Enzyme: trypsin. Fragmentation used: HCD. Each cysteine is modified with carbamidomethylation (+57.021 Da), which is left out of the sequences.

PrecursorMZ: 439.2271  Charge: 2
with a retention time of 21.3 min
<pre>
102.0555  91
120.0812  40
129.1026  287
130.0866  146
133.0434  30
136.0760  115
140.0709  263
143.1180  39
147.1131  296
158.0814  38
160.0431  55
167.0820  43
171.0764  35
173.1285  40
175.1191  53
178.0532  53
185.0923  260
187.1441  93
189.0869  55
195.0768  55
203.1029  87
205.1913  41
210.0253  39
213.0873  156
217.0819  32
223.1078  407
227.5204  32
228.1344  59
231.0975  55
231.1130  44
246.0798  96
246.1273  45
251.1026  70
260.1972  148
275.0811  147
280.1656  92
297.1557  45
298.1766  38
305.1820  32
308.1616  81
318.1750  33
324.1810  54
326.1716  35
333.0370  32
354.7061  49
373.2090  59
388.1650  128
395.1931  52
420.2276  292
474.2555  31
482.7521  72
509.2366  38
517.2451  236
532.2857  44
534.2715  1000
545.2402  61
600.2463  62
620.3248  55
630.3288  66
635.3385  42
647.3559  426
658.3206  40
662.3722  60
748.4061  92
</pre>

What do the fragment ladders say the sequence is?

For precursor m/z 439.2271 and charge 2+: neutral mass 876.440 Da.

y ions in order from the C-terminus, measured from water plus a proton (19.018):
y1 147.1131: +128.0953 = K
y2 260.1972: +113.0841 = L/I
y3 420.2276: +160.0304 = C(+57.02)
y4 534.2715: +114.0439 = N
y5 647.3559: +113.0844 = L/I
y6 748.4061: +101.0502 = T
The last y ion falls 129.04 short of MH+, which corresponds to E

The matching peptide is ETINCLK; 876.438 Da is its calculated mass. The mass differences alone cannot distinguish L from I.

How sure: very high
Fragment annotation: {"y1": 147.1131, "y2": 260.1972, "y3": 420.2276, "y4": 534.2715, "y5": 647.3559, "y5++": 324.1810, "y6": 748.4061, "b2": 231.0975, "y1-H2O": 129.1026, "y1-NH3": 130.0866, "y4-NH3": 517.2451, "y5-NH3": 630.3288, "b2-H2O": 213.0873, "b3-H2O": 326.1716, "b5-H2O": 600.2463, "a1": 102.0555, "a2": 203.1029, "IN internal": 228.1344, "NC internal": 275.0811, "INC internal": 388.1650, "C(cam) immonium": 133.0434}